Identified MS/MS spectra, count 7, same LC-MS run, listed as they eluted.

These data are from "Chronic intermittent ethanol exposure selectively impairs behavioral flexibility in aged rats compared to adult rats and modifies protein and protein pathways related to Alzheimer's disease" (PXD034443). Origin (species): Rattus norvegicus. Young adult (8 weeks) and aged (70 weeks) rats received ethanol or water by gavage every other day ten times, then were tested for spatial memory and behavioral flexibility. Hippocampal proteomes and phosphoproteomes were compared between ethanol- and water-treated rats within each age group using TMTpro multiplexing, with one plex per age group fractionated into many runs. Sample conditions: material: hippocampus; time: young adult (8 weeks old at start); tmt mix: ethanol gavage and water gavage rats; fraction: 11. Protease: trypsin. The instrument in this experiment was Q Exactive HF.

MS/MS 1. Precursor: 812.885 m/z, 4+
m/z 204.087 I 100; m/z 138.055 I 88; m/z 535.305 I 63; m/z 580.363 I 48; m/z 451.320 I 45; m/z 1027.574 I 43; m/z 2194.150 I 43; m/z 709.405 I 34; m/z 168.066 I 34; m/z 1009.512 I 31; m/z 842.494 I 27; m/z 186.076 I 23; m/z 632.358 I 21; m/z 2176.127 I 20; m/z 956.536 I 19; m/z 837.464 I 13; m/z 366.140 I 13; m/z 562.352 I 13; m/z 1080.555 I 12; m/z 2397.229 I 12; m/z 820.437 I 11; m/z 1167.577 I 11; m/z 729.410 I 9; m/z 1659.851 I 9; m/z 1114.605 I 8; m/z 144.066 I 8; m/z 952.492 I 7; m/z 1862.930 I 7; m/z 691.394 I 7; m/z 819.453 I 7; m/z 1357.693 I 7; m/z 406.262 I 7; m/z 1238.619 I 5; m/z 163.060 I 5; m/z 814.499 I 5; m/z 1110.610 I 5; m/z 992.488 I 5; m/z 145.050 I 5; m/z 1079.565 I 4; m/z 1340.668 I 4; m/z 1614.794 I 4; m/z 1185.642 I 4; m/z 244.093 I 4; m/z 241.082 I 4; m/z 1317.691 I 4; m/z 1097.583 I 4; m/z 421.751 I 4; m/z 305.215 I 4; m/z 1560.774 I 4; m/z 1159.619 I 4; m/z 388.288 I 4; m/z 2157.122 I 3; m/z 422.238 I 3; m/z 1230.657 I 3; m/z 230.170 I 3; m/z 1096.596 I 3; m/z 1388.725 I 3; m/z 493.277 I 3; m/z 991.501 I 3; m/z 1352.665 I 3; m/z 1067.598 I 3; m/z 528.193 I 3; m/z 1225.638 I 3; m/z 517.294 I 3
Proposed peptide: (tmtpro)-TEPPLN(HexNAc2Hex4)ASAGDQEEK(tmtpro)
Confidence: highly likely
Calculated monoisotopic mass: 3247.5111 Da
Bonds covered: 14 of 14
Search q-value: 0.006
From protein: Hypoxia up-regulated protein 1 (Hyou1, Q63617)
Explained peaks:
m/z 204.087 I 100 <HexNAc>; m/z 138.055 I 88 <HexNAc fragment>; m/z 535.305 I 63 <b(2)>; m/z 580.363 I 48 <y(2)>; m/z 451.320 I 45 <y(1)>; m/z 1027.574 I 43 <b(7)>; m/z 2194.150 I 43 <Y0>; m/z 709.405 I 34 <y(3)>; m/z 168.066 I 34 <HexNAc-2H2O>; m/z 1009.512 I 31 <y(6)>; m/z 842.494 I 27 <b(5)>; m/z 186.076 I 23 <HexNAc-H2O>; m/z 632.358 I 21 <b(3)>; m/z 2176.127 I 20 <?>; m/z 956.536 I 19 <b(6)>; m/z 837.464 I 13 <y(4)>; m/z 366.140 I 13 <HexHexNAc>; m/z 562.352 I 13 <y(2)-H2O>; m/z 1080.555 I 12 <y(7)>; m/z 2397.229 I 12 <Y1>; m/z 820.437 I 11 <y(4)-NH3>; m/z 1167.577 I 11 <y(8)>; m/z 729.410 I 9 <b(4)>; m/z 1659.851 I 9 <y(13)>; m/z 1114.605 I 8 <b(8)>; m/z 144.066 I 8 <HexNAc fragment>; m/z 952.492 I 7 <y(5)>; m/z 1862.930 I 7 <?>; m/z 691.394 I 7 <y(3)-H2O>; m/z 819.453 I 7 <y(4)-H2O>; m/z 1357.693 I 7 <b(11)>; m/z 406.262 I 7 <b(1)>; m/z 1238.619 I 5 <y(9)>; m/z 163.060 I 5 <?>; m/z 814.499 I 5 <a(5)>; m/z 1110.610 I 5 <?>; m/z 992.488 I 5 <y(6)-NH3>; m/z 145.050 I 5 <?>; m/z 1079.565 I 4 <?>; m/z 1340.668 I 4 <b(11)-NH3>; m/z 1614.794 I 4 <b(13)>; m/z 1185.642 I 4 <b(9)>; m/z 244.093 I 4 <internal DQ>; m/z 241.082 I 4 <?>; m/z 1317.691 I 4 <?>; m/z 1097.583 I 4 <b(8)-NH3>; m/z 421.751 I 4 <?>; m/z 305.215 I 4 <cleaved tag>; m/z 1560.774 I 4 <?>; m/z 1159.619 I 4 <?>; m/z 388.288 I 4 <?>; m/z 2157.122 I 3 <?>; m/z 422.238 I 3 <internal PPLN>; m/z 1230.657 I 3 <?>; m/z 230.170 I 3 <?>; m/z 1096.596 I 3 <b(8)-H2O>; m/z 1388.725 I 3 <?>; m/z 493.277 I 3 <internal PPLNA>; m/z 991.501 I 3 <y(6)-H2O>; m/z 1352.665 I 3 <y(10)>; m/z 1067.598 I 3 <?>; m/z 528.193 I 3 <Hex2HexNAc>; m/z 1225.638 I 3 <b(10)-NH3>; m/z 517.294 I 3 <b(2)-H2O>

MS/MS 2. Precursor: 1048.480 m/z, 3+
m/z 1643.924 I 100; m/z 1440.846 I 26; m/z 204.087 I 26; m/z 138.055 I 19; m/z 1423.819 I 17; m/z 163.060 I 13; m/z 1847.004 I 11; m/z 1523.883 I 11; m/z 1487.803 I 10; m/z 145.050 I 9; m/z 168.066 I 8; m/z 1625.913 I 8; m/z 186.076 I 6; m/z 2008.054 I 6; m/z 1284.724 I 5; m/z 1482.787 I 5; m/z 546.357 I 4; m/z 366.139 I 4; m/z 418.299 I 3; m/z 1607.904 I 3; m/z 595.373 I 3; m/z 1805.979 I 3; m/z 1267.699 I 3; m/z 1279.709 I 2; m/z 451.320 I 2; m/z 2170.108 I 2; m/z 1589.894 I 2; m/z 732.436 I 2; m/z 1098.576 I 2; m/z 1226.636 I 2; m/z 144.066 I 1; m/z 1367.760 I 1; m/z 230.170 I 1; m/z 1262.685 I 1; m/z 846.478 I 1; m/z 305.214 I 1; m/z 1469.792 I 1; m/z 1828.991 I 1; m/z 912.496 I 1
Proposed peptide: (tmtpro)-LQWN(HexNAc2Hex8)GSK(tmtpro)
Confidence: highly likely
Calculated monoisotopic mass: 3142.4195 Da
Bonds covered: 5 of 6
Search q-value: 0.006
From protein: Sodium channel regulatory subunit beta-3 (Scn3b, Q9JK00)
Explained peaks:
m/z 1643.924 I 100 <Y1>; m/z 1440.846 I 26 <Y0>; m/z 204.087 I 26 <HexNAc>; m/z 138.055 I 19 <HexNAc fragment>; m/z 1423.819 I 17 <?>; m/z 163.060 I 13 <?>; m/z 1847.004 I 11 <Y2>; m/z 1523.883 I 11 <?>; m/z 1487.803 I 10 <?>; m/z 145.050 I 9 <?>; m/z 168.066 I 8 <HexNAc-2H2O>; m/z 1625.913 I 8 <?>; m/z 186.076 I 6 <HexNAc-H2O>; m/z 2008.054 I 6 <?>; m/z 1284.724 I 5 <?>; m/z 1482.787 I 5 <?>; m/z 546.357 I 4 <b(2)>; m/z 366.139 I 4 <HexHexNAc>; m/z 418.299 I 3 <b(1)>; m/z 1607.904 I 3 <?>; m/z 595.373 I 3 <y(3)>; m/z 1805.979 I 3 <?>; m/z 1267.699 I 3 <?>; m/z 1279.709 I 2 <?>; m/z 451.320 I 2 <y(1)>; m/z 2170.108 I 2 <?>; m/z 1589.894 I 2 <?>; m/z 732.436 I 2 <b(3)>; m/z 1098.576 I 2 <?>; m/z 1226.636 I 2 <?>; m/z 144.066 I 1 <HexNAc fragment>; m/z 1367.760 I 1 <?>; m/z 230.170 I 1 <?>; m/z 1262.685 I 1 <?>; m/z 846.478 I 1 <b(4)>; m/z 305.214 I 1 <cleaved tag>; m/z 1469.792 I 1 <?>; m/z 1828.991 I 1 <?>; m/z 912.496 I 1 <?>

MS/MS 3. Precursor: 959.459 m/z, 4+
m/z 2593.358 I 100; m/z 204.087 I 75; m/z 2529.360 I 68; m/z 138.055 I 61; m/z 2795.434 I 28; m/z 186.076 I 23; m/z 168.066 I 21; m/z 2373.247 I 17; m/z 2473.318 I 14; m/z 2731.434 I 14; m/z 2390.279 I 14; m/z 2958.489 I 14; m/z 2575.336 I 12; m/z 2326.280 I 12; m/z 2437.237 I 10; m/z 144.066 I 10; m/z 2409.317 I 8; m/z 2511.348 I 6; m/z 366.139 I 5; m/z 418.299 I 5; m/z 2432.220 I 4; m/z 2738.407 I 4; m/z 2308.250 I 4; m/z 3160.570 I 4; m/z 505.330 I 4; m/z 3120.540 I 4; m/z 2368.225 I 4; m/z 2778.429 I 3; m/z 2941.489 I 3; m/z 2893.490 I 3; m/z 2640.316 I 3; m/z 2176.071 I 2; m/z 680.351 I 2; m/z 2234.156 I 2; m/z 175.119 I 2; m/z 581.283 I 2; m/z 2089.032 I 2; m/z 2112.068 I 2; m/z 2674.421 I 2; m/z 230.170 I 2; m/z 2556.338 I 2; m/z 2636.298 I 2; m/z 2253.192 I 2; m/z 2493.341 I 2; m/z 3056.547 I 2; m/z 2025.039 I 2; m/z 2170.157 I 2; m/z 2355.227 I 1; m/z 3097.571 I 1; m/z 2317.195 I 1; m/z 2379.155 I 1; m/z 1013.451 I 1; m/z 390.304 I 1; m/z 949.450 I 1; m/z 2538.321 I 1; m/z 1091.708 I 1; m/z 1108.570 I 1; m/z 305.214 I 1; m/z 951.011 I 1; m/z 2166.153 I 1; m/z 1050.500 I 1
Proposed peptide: (tmtpro)-ISPGK(tmtpro)NATGM(ox)EVGWYR carrying about 1445 Da of N-glycan of unsettled composition
Confidence: highly likely
Explained peaks:
m/z 2593.358 I 100 <Y1>; m/z 204.087 I 75 <HexNAc>; m/z 2529.360 I 68 <?>; m/z 138.055 I 61 <HexNAc fragment>; m/z 2795.434 I 28 <?>; m/z 186.076 I 23 <HexNAc-H2O>; m/z 168.066 I 21 <HexNAc-2H2O>; m/z 2373.247 I 17 <?>; m/z 2473.318 I 14 <?>; m/z 2731.434 I 14 <?>; m/z 2390.279 I 14 <Y0>; m/z 2958.489 I 14 <Y3>; m/z 2575.336 I 12 <?>; m/z 2326.280 I 12 <?>; m/z 2437.237 I 10 <?>; m/z 144.066 I 10 <HexNAc fragment>; m/z 2409.317 I 8 <?>; m/z 2511.348 I 6 <?>; m/z 366.139 I 5 <HexHexNAc>; m/z 418.299 I 5 <b(1)>; m/z 2432.220 I 4 <?>; m/z 2738.407 I 4 <?>; m/z 2308.250 I 4 <?>; m/z 3160.570 I 4 <?>; m/z 505.330 I 4 <b(2)>; m/z 3120.540 I 4 <Y4>; m/z 2368.225 I 4 <?>; m/z 2778.429 I 3 <?>; m/z 2941.489 I 3 <?>; m/z 2893.490 I 3 <?>; m/z 2640.316 I 3 <?>; m/z 2176.071 I 2 <?>; m/z 680.351 I 2 <y(5)>; m/z 2234.156 I 2 <?>; m/z 175.119 I 2 <y(1)>; m/z 581.283 I 2 <y(4)>; m/z 2089.032 I 2 <?>; m/z 2112.068 I 2 <?>; m/z 2674.421 I 2 <?>; m/z 230.170 I 2 <?>; m/z 2556.338 I 2 <?>; m/z 2636.298 I 2 <?>; m/z 2253.192 I 2 <?>; m/z 2493.341 I 2 <?>; m/z 3056.547 I 2 <?>; m/z 2025.039 I 2 <?>; m/z 2170.157 I 2 <?>; m/z 2355.227 I 1 <?>; m/z 3097.571 I 1 <?>; m/z 2317.195 I 1 <?>; m/z 2379.155 I 1 <?>; m/z 1013.451 I 1 <y(8)>; m/z 390.304 I 1 <a(1)>; m/z 949.450 I 1 <y(8)-CH4SO>; m/z 2538.321 I 1 <?>; m/z 1091.708 I 1 <b(5)>; m/z 1108.570 I 1 <?>; m/z 305.214 I 1 <cleaved tag>; m/z 951.011 I 1 <?>; m/z 2166.153 I 1 <?>; m/z 1050.500 I 1 <y(9)-CH4SO>

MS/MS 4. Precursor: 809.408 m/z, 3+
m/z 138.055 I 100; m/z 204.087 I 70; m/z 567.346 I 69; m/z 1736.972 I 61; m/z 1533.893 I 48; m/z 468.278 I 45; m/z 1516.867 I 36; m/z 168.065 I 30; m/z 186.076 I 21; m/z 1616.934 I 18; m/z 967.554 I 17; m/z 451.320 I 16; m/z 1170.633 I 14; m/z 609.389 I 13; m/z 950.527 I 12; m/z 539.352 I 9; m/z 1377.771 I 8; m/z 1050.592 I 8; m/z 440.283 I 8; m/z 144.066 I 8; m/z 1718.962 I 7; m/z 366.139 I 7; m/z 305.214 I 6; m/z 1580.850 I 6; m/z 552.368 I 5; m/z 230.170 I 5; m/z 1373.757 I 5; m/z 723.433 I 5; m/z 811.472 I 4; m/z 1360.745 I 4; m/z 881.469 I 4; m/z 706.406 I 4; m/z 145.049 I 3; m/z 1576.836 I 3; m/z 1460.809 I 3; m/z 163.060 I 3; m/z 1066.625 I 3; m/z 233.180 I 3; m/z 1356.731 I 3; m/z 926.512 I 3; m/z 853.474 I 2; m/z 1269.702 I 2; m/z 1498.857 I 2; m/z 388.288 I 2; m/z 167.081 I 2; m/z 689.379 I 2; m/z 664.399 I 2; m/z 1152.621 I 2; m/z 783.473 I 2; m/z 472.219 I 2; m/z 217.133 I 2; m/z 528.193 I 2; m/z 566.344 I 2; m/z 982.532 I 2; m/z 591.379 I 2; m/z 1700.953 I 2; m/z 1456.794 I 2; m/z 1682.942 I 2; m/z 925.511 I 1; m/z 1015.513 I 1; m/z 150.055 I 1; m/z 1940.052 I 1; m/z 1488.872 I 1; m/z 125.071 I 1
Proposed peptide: (tmtpro)-YVPFN(HexNAc2Hex3)GTK(tmtpro)
Confidence: highly likely
Calculated monoisotopic mass: 2425.2020 Da
Bonds covered: 7 of 7
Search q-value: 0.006
From protein: Neurofascin (Nfasc, P97685)
Explained peaks:
m/z 138.055 I 100 <HexNAc fragment>; m/z 204.087 I 70 <HexNAc>; m/z 567.346 I 69 <b(2)>; m/z 1736.972 I 61 <Y1>; m/z 1533.893 I 48 <Y0>; m/z 468.278 I 45 <b(1)>; m/z 1516.867 I 36 <?>; m/z 168.065 I 30 <HexNAc-2H2O>; m/z 186.076 I 21 <HexNAc-H2O>; m/z 1616.934 I 18 <?>; m/z 967.554 I 17 <y(6)>; m/z 451.320 I 16 <y(1)>; m/z 1170.633 I 14 <?>; m/z 609.389 I 13 <y(3)>; m/z 950.527 I 12 <y(6)-NH3>; m/z 539.352 I 9 <a(2)>; m/z 1377.771 I 8 <?>; m/z 1050.592 I 8 <?>; m/z 440.283 I 8 <a(1)>; m/z 144.066 I 8 <HexNAc fragment>; m/z 1718.962 I 7 <?>; m/z 366.139 I 7 <HexHexNAc>; m/z 305.214 I 6 <cleaved tag>; m/z 1580.850 I 6 <?>; m/z 552.368 I 5 <y(2)>; m/z 230.170 I 5 <?>; m/z 1373.757 I 5 <?>; m/z 723.433 I 5 <y(4)>; m/z 811.472 I 4 <b(4)>; m/z 1360.745 I 4 <?>; m/z 881.469 I 4 <?>; m/z 706.406 I 4 <y(4)-NH3>; m/z 145.049 I 3 <?>; m/z 1576.836 I 3 <?>; m/z 1460.809 I 3 <?>; m/z 163.060 I 3 <?>; m/z 1066.625 I 3 <y(7)>; m/z 233.180 I 3 <?>; m/z 1356.731 I 3 <?>; m/z 926.512 I 3 <?>; m/z 853.474 I 2 <y(5)-NH3>; m/z 1269.702 I 2 <?>; m/z 1498.857 I 2 <?>; m/z 388.288 I 2 <?>; m/z 167.081 I 2 <?>; m/z 689.379 I 2 <?>; m/z 664.399 I 2 <b(3)>; m/z 1152.621 I 2 <?>; m/z 783.473 I 2 <a(4)>; m/z 472.219 I 2 <?>; m/z 217.133 I 2 <?>; m/z 528.193 I 2 <Hex2HexNAc>; m/z 566.344 I 2 <?>; m/z 982.532 I 2 <b(6)>; m/z 591.379 I 2 <y(3)-H2O>; m/z 1700.953 I 2 <?>; m/z 1456.794 I 2 <?>; m/z 1682.942 I 2 <?>; m/z 925.511 I 1 <b(5)>; m/z 1015.513 I 1 <?>; m/z 150.055 I 1 <?>; m/z 1940.052 I 1 <Y2>; m/z 1488.872 I 1 <?>; m/z 125.071 I 1 <?>

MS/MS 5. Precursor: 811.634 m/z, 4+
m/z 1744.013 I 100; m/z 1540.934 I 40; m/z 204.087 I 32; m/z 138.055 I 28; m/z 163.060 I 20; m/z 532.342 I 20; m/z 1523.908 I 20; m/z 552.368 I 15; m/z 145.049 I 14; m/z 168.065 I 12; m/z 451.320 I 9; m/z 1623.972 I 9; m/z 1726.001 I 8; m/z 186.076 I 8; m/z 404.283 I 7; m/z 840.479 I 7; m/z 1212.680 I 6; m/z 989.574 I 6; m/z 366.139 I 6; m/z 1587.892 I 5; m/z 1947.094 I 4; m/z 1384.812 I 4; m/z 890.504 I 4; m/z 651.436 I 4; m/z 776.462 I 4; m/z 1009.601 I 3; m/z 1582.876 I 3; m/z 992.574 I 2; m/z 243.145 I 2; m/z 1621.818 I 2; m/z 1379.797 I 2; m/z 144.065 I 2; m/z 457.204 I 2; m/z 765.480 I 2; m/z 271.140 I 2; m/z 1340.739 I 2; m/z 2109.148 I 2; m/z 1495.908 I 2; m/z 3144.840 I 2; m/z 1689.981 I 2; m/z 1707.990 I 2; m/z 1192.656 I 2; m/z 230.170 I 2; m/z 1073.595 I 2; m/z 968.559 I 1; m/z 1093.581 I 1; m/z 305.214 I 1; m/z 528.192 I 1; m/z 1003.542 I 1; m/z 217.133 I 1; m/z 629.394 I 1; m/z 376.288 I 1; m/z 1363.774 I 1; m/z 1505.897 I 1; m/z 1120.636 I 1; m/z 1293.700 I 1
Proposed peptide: (tmtpro)-VQPFN(HexNAc2Hex8)VTK(tmtpro)
Confidence: highly likely
Calculated monoisotopic mass: 3242.5083 Da
Bonds covered: 7 of 7
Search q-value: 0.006
From protein: Lysosome-associated membrane glycoprotein 2 (Lamp2, P17046)
Explained peaks:
m/z 1744.013 I 100 <Y1>; m/z 1540.934 I 40 <Y0>; m/z 204.087 I 32 <HexNAc>; m/z 138.055 I 28 <HexNAc fragment>; m/z 163.060 I 20 <?>; m/z 532.342 I 20 <b(2)>; m/z 1523.908 I 20 <?>; m/z 552.368 I 15 <y(2)>; m/z 145.049 I 14 <?>; m/z 168.065 I 12 <HexNAc-2H2O>; m/z 451.320 I 9 <y(1)>; m/z 1623.972 I 9 <?>; m/z 1726.001 I 8 <?>; m/z 186.076 I 8 <HexNAc-H2O>; m/z 404.283 I 7 <b(1)>; m/z 840.479 I 7 <?>; m/z 1212.680 I 6 <?>; m/z 989.574 I 6 <b(6)>; m/z 366.139 I 6 <HexHexNAc>; m/z 1587.892 I 5 <?>; m/z 1947.094 I 4 <Y2>; m/z 1384.812 I 4 <?>; m/z 890.504 I 4 <b(5)>; m/z 651.436 I 4 <y(3)>; m/z 776.462 I 4 <b(4)>; m/z 1009.601 I 3 <y(6)>; m/z 1582.876 I 3 <?>; m/z 992.574 I 2 <y(6)-NH3>; m/z 243.145 I 2 <?>; m/z 1621.818 I 2 <?>; m/z 1379.797 I 2 <?>; m/z 144.065 I 2 <HexNAc fragment>; m/z 457.204 I 2 <?>; m/z 765.480 I 2 <y(4)>; m/z 271.140 I 2 <?>; m/z 1340.739 I 2 <?>; m/z 2109.148 I 2 <Y3>; m/z 1495.908 I 2 <?>; m/z 3144.840 I 2 <?>; m/z 1689.981 I 2 <?>; m/z 1707.990 I 2 <?>; m/z 1192.656 I 2 <?>; m/z 230.170 I 2 <?>; m/z 1073.595 I 2 <b(7)-NH3>; m/z 968.559 I 1 <?>; m/z 1093.581 I 1 <?>; m/z 305.214 I 1 <cleaved tag>; m/z 528.192 I 1 <Hex2HexNAc>; m/z 1003.542 I 1 <?>; m/z 217.133 I 1 <?>; m/z 629.394 I 1 <b(3)>; m/z 376.288 I 1 <a(1)>; m/z 1363.774 I 1 <?>; m/z 1505.897 I 1 <?>; m/z 1120.636 I 1 <y(7)-NH3>; m/z 1293.700 I 1 <?>

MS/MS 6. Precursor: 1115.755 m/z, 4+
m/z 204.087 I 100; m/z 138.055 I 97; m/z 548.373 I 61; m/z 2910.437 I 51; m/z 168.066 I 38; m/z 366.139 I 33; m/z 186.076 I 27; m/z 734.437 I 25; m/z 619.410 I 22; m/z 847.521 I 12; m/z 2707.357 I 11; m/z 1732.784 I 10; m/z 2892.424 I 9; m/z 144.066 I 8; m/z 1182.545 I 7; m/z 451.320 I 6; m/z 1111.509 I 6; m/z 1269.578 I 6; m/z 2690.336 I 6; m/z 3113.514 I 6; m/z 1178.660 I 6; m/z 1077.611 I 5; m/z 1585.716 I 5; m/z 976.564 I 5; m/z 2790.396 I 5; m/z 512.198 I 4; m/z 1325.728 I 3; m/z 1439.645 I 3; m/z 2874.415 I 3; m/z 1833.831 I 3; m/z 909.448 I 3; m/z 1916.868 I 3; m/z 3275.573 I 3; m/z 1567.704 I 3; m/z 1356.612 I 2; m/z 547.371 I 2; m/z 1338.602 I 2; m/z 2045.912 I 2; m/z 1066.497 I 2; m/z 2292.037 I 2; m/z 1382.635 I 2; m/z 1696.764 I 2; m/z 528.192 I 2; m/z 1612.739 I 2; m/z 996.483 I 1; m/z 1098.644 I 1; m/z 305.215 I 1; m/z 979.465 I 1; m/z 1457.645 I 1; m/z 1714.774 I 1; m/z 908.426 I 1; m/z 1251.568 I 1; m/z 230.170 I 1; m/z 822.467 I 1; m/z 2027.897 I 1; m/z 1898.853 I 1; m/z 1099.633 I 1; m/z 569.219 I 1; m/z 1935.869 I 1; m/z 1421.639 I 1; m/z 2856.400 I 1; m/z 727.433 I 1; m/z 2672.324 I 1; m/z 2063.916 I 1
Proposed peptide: (tmtpro)-GTNESDASSTQFTTEIDAPK(tmtpro) plus an N-glycan near 1753 Da; its composition is open
Confidence: highly likely
Explained peaks:
m/z 204.087 I 100 <HexNAc>; m/z 138.055 I 97 <HexNAc fragment>; m/z 548.373 I 61 <y(2)>; m/z 2910.437 I 51 <Y1>; m/z 168.066 I 38 <HexNAc-2H2O>; m/z 366.139 I 33 <HexHexNAc>; m/z 186.076 I 27 <HexNAc-H2O>; m/z 734.437 I 25 <y(4)>; m/z 619.410 I 22 <y(3)>; m/z 847.521 I 12 <y(5)>; m/z 2707.357 I 11 <Y0>; m/z 1732.784 I 10 <?>; m/z 2892.424 I 9 <?>; m/z 144.066 I 8 <HexNAc fragment>; m/z 1182.545 I 7 <?>; m/z 451.320 I 6 <y(1)>; m/z 1111.509 I 6 <?>; m/z 1269.578 I 6 <?>; m/z 2690.336 I 6 <?>; m/z 3113.514 I 6 <Y2>; m/z 1178.660 I 6 <y(8)>; m/z 1077.611 I 5 <y(7)>; m/z 1585.716 I 5 <?>; m/z 976.564 I 5 <y(6)>; m/z 2790.396 I 5 <?>; m/z 512.198 I 4 <HexHexNAcFuc>; m/z 1325.728 I 3 <y(9)>; m/z 1439.645 I 3 <?>; m/z 2874.415 I 3 <?>; m/z 1833.831 I 3 <?>; m/z 909.448 I 3 <?>; m/z 1916.868 I 3 <?>; m/z 3275.573 I 3 <Y3>; m/z 1567.704 I 3 <?>; m/z 1356.612 I 2 <?>; m/z 547.371 I 2 <?>; m/z 1338.602 I 2 <?>; m/z 2045.912 I 2 <?>; m/z 1066.497 I 2 <b(8)>; m/z 2292.037 I 2 <?>; m/z 1382.635 I 2 <b(11)>; m/z 1696.764 I 2 <?>; m/z 528.192 I 2 <Hex2HexNAc>; m/z 1612.739 I 2 <b(13)-H2O>; m/z 996.483 I 1 <?>; m/z 1098.644 I 1 <?>; m/z 305.215 I 1 <cleaved tag>; m/z 979.465 I 1 <b(7)>; m/z 1457.645 I 1 <?>; m/z 1714.774 I 1 <b(14)-NH3>; m/z 908.426 I 1 <b(6)>; m/z 1251.568 I 1 <?>; m/z 230.170 I 1 <?>; m/z 822.467 I 1 <?>; m/z 2027.897 I 1 <?>; m/z 1898.853 I 1 <?>; m/z 1099.633 I 1 <?>; m/z 569.219 I 1 <?>; m/z 1935.869 I 1 <?>; m/z 1421.639 I 1 <?>; m/z 2856.400 I 1 <?>; m/z 727.433 I 1 <?>; m/z 2672.324 I 1 <?>; m/z 2063.916 I 1 <?>

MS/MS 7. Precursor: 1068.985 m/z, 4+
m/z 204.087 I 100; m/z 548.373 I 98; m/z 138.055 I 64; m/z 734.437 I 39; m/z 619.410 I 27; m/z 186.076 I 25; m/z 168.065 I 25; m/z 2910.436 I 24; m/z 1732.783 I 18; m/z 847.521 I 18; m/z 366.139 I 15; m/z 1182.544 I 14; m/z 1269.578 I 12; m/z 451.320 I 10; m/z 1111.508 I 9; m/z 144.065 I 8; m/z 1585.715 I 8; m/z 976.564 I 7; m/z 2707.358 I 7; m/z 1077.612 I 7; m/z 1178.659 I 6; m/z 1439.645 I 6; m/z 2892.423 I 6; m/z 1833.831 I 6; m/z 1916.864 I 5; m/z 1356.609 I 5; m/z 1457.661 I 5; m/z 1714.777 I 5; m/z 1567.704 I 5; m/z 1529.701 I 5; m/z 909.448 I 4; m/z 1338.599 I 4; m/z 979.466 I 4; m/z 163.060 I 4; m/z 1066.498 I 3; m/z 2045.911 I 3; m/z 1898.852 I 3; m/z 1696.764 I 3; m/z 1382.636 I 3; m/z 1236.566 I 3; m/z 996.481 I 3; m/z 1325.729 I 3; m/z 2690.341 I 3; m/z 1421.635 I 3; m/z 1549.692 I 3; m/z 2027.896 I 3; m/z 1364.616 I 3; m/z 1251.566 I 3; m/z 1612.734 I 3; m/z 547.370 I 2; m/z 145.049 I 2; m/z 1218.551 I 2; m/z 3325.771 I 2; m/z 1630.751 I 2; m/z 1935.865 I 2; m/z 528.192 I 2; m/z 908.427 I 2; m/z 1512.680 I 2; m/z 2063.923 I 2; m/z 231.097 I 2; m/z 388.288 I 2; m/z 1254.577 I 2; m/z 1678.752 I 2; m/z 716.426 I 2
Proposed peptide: (tmtpro)-GTNESDASSTQFTTEIDAPK(tmtpro) carrying about 1566 Da of N-glycan of unsettled composition
Confidence: highly likely
Explained peaks:
m/z 204.087 I 100 <HexNAc>; m/z 548.373 I 98 <y(2)>; m/z 138.055 I 64 <HexNAc fragment>; m/z 734.437 I 39 <y(4)>; m/z 619.410 I 27 <y(3)>; m/z 186.076 I 25 <HexNAc-H2O>; m/z 168.065 I 25 <HexNAc-2H2O>; m/z 2910.436 I 24 <Y1>; m/z 1732.783 I 18 <?>; m/z 847.521 I 18 <y(5)>; m/z 366.139 I 15 <HexHexNAc>; m/z 1182.544 I 14 <?>; m/z 1269.578 I 12 <?>; m/z 451.320 I 10 <y(1)>; m/z 1111.508 I 9 <?>; m/z 144.065 I 8 <HexNAc fragment>; m/z 1585.715 I 8 <?>; m/z 976.564 I 7 <y(6)>; m/z 2707.358 I 7 <Y0>; m/z 1077.612 I 7 <y(7)>; m/z 1178.659 I 6 <y(8)>; m/z 1439.645 I 6 <?>; m/z 2892.423 I 6 <?>; m/z 1833.831 I 6 <?>; m/z 1916.864 I 5 <?>; m/z 1356.609 I 5 <?>; m/z 1457.661 I 5 <?>; m/z 1714.777 I 5 <b(14)-NH3>; m/z 1567.704 I 5 <?>; m/z 1529.701 I 5 <b(12)>; m/z 909.448 I 4 <?>; m/z 1338.599 I 4 <?>; m/z 979.466 I 4 <b(7)>; m/z 163.060 I 4 <?>; m/z 1066.498 I 3 <b(8)>; m/z 2045.911 I 3 <?>; m/z 1898.852 I 3 <?>; m/z 1696.764 I 3 <?>; m/z 1382.636 I 3 <b(11)>; m/z 1236.566 I 3 <b(10)-H2O>; m/z 996.481 I 3 <?>; m/z 1325.729 I 3 <y(9)>; m/z 2690.341 I 3 <?>; m/z 1421.635 I 3 <?>; m/z 1549.692 I 3 <?>; m/z 2027.896 I 3 <?>; m/z 1364.616 I 3 <b(11)-H2O>; m/z 1251.566 I 3 <?>; m/z 1612.734 I 3 <b(13)-H2O>; m/z 547.370 I 2 <?>; m/z 145.049 I 2 <?>; m/z 1218.551 I 2 <?>; m/z 3325.771 I 2 <?>; m/z 1630.751 I 2 <b(13)>; m/z 1935.865 I 2 <?>; m/z 528.192 I 2 <Hex2HexNAc>; m/z 908.427 I 2 <b(6)>; m/z 1512.680 I 2 <b(12)-NH3>; m/z 2063.923 I 2 <?>; m/z 231.097 I 2 <internal TE>; m/z 388.288 I 2 <?>; m/z 1254.577 I 2 <b(10)>; m/z 1678.752 I 2 <?>; m/z 716.426 I 2 <y(4)-H2O>